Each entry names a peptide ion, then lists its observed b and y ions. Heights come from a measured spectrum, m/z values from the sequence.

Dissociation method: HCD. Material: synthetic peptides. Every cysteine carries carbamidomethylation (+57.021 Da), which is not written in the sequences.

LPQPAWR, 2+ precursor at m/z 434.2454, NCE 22
175.12 30 y1
211.14 80 b2
329.18 20 y5^2
339.20 60 b3
361.20 30 y2
377.70 999 y6^2
432.24 20 y3
529.29 549 y4
657.35 210 y5
754.40 80 y6

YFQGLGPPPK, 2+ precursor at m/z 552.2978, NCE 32
147.11 50 y1
244.17 200 y2
248.15 10 y5^2
311.14 290 b2
341.22 330 y3
397.23 40 y8^2
438.27 460 y4
439.20 80 b3
470.77 70 y9^2
495.29 539 y5
496.22 40 b4
608.38 130 y6
665.40 999 y7
793.46 829 y8
860.43 10 b8
940.53 270 y9

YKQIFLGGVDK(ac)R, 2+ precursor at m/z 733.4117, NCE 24
175.12 70 y1
292.17 490 b2
345.22 480 y2
420.22 360 b3
460.25 80 y3
533.31 270 b4
559.32 20 y4
587.83 90 y10^2
616.34 210 y5
651.88 290 y11^2
673.36 949 y6
680.38 290 b5
786.45 619 y7
793.46 440 b6
850.48 120 b7
907.50 20 b8
933.52 999 y8
1006.57 70 b9
1046.60 539 y9
1121.60 330 b10
1174.66 739 y10
1291.70 50 b11

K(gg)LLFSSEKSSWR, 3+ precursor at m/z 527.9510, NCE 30
175.12 40 y1
332.18 50 y5^2
356.23 50 b2
361.20 20 y2
396.70 20 y6^2
440.22 50 y7^2
448.23 60 y3
469.31 70 b3
483.74 180 y8^2
535.26 320 y4
557.27 340 y9^2
613.81 999 y10^2
616.38 20 b4
663.36 120 y5
670.35 350 y11^2
790.45 30 b6
792.40 50 y6
879.43 40 y7
919.49 30 b7
966.46 110 y8
1113.53 60 y9
1226.62 20 y10

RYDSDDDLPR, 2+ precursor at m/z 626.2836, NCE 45
175.12 999 y1
272.17 500 y2
320.17 140 b2
385.26 849 y3
435.20 470 b3
500.28 200 y4
522.23 110 b4
615.31 120 y5
637.26 460 b5
752.28 519 b6
817.37 110 y7
867.31 919 b7
932.40 60 y8
1095.46 40 y9

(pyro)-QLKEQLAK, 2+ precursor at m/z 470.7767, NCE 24
147.11 999 y1
218.15 669 y2
225.12 50 b2
331.23 210 y3
353.22 190 b3
358.72 579 y6^2
362.21 50 b6^2
415.26 40 y7^2
459.29 490 y4
482.26 450 b4
588.34 799 y5
610.32 290 b5
716.43 100 y6
723.40 450 b6
794.44 639 b7

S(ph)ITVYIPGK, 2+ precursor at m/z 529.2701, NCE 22
147.11 50 y1
204.13 50 y2
281.09 170 b2
301.19 999 y3
382.14 150 b3
389.23 60 y7^2
414.27 170 y4
481.21 80 b4
577.33 559 y5
644.27 90 b5
676.40 280 y6
757.35 60 b6
777.45 609 y7

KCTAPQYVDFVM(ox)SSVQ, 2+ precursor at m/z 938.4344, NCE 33
147.08 999 y1
246.14 519 y2
289.13 90 b2
333.18 60 y3
390.18 60 b3
420.21 80 y4
461.22 470 b4
474.73 50 b8^2
532.25 160 b9^2
567.24 100 y5
605.78 200 b10^2
655.32 110 b11^2
666.31 30 y6
686.33 190 b6
849.39 260 b7
948.46 280 b8
1063.49 280 b9
1210.56 220 b10
1309.62 170 b11

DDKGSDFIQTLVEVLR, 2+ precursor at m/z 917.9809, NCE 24
175.12 380 y1
288.20 310 y2
387.27 240 y3
416.18 180 b4
503.21 260 b5
516.31 420 y4
615.38 450 y5
618.24 679 b6
728.47 370 y6
765.30 410 b7
802.95 979 y14^2
829.51 749 y7
860.47 999 y15^2
957.57 869 y8
1070.66 549 y9
1217.73 859 y10
1332.75 310 y11
1419.78 270 y12
1448.69 220 b13
1476.81 629 y13

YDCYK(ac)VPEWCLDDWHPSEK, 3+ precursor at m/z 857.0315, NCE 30
147.11 60 y1
276.16 50 y2
279.10 150 b2
363.19 80 y3
392.19 20 y6^2
439.13 390 b3
449.71 10 y7^2
460.24 909 y4
507.22 50 y8^2
597.30 150 y5
602.19 60 b4
643.78 60 y10^2
736.82 130 y11^2
772.30 210 b5
783.38 220 y6
849.86 999 y13^2
871.37 190 b6
898.41 160 y7
899.40 290 y14^2
984.45 40 y15^2
1013.43 290 y8
1065.98 20 y16^2
1126.52 230 y9
1286.55 170 y10
1472.63 100 y11
1601.67 20 y12
1698.72 170 y13